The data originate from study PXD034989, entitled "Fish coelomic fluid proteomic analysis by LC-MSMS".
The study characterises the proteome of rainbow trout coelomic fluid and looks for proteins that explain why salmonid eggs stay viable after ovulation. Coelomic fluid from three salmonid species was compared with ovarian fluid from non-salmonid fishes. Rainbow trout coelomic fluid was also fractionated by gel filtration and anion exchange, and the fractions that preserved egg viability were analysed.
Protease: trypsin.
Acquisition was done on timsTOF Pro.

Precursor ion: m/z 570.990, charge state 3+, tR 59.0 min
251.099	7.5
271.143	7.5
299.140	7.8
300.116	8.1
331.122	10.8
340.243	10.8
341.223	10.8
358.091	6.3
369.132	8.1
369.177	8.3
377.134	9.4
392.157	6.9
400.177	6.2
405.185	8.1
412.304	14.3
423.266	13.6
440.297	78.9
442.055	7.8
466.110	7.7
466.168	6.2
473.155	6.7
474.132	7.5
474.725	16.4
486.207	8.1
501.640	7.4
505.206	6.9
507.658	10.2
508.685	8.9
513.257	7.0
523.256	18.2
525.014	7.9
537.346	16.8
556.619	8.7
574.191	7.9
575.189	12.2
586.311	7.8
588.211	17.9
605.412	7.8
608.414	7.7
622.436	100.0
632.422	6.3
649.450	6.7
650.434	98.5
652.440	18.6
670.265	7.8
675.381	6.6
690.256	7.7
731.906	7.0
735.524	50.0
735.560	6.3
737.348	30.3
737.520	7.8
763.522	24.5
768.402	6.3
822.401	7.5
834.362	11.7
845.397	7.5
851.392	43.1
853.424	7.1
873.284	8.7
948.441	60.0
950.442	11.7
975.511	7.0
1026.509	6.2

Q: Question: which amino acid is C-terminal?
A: K = lysine.

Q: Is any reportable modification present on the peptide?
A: Reportable modification: yes; carbamidomethylation on C12.

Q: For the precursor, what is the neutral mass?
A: 1709.948 Da, calculated as (m/z − 1.00728) × 3.

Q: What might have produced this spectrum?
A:
* RLAVPILPNSEC[+57.0215]TLK | 0.99

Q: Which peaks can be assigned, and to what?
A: 737.348 = y6; 369.177 = y6(2+); 851.392 = y7; 948.441 = y8; 474.725 = y8(2+); 440.297 = b4; 537.346 = b5; 650.434 = b6; 763.522 = b7; 834.362 = y7-NH3; 423.266 = b4-NH3; 632.422 = b6-H2O; 412.304 = a4; 622.436 = a6; 735.524 = a7; 331.122 = int. NSE; 588.211 = int. PNSEC[+57.0215]

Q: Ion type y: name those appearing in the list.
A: y6, y7 and y8.

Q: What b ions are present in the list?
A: b4, b5, b6 and b7.